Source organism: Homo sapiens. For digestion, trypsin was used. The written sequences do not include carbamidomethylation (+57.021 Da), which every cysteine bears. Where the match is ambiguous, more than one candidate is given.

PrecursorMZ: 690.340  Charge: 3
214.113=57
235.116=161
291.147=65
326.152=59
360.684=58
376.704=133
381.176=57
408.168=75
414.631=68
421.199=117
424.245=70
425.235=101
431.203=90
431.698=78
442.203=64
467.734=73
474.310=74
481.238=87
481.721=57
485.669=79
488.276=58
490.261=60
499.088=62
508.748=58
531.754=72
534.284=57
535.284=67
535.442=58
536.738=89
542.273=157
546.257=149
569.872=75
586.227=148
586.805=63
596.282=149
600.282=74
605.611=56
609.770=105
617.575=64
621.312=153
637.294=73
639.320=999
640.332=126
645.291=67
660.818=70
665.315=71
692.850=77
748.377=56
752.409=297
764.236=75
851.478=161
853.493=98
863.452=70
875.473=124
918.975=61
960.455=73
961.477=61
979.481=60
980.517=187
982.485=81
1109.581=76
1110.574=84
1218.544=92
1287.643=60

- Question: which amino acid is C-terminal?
  Serine, written S.

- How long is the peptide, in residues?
  17 residues long.

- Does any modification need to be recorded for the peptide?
  No, none.

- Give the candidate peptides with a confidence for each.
  FKPDCVNVEEVLPHWLS
Confidence in the match: 99%

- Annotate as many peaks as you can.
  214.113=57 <unassigned>
235.116=161 <PH internal>
291.147=65 <unassigned>
326.152=59 <unassigned>
360.684=58 <unassigned>
376.704=133 <y6++>
381.176=57 <unassigned>
408.168=75 <unassigned>
414.631=68 <unassigned>
421.199=117 <PHW internal>
424.245=70 <unassigned>
425.235=101 <unassigned>
431.203=90 <b7++>
431.698=78 <unassigned>
442.203=64 <unassigned>
467.734=73 <unassigned>
474.310=74 <unassigned>
481.238=87 <unassigned>
481.721=57 <unassigned>
485.669=79 <unassigned>
488.276=58 <unassigned>
490.261=60 <unassigned>
499.088=62 <unassigned>
508.748=58 <unassigned>
531.754=72 <unassigned>
534.284=57 <LPHW internal>
535.284=67 <unassigned>
535.442=58 <unassigned>
536.738=89 <b9-NH3++>
542.273=157 <y4>
546.257=149 <unassigned>
569.872=75 <unassigned>
586.227=148 <PDCVN internal>
586.805=63 <unassigned>
596.282=149 <unassigned>
600.282=74 <unassigned>
605.611=56 <unassigned>
609.770=105 <b10++>
617.575=64 <unassigned>
621.312=153 <y5-H2O>
637.294=73 <unassigned>
639.320=999 <y5>
640.332=126 <unassigned>
645.291=67 <unassigned>
660.818=70 <unassigned>
665.315=71 <unassigned>
692.850=77 <unassigned>
748.377=56 <unassigned>
752.409=297 <y6>
764.236=75 <unassigned>
851.478=161 <y7>
853.493=98 <unassigned>
863.452=70 <unassigned>
875.473=124 <unassigned>
918.975=61 <unassigned>
960.455=73 <b8>
961.477=61 <y16++>
979.481=60 <unassigned>
980.517=187 <y8>
982.485=81 <b16++>
1109.581=76 <y9>
1110.574=84 <unassigned>
1218.544=92 <b10>
1287.643=60 <unassigned>

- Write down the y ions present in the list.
  y4, y5, y6, y7, y8, y9 and y16.

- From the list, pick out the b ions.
  b7, b8, b10 and b16.

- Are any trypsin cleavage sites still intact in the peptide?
  The peptide contains none.

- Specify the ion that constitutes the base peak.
  m/z 639.320 represents y5, namely the last 5 residues (PHWLS), charge 1+.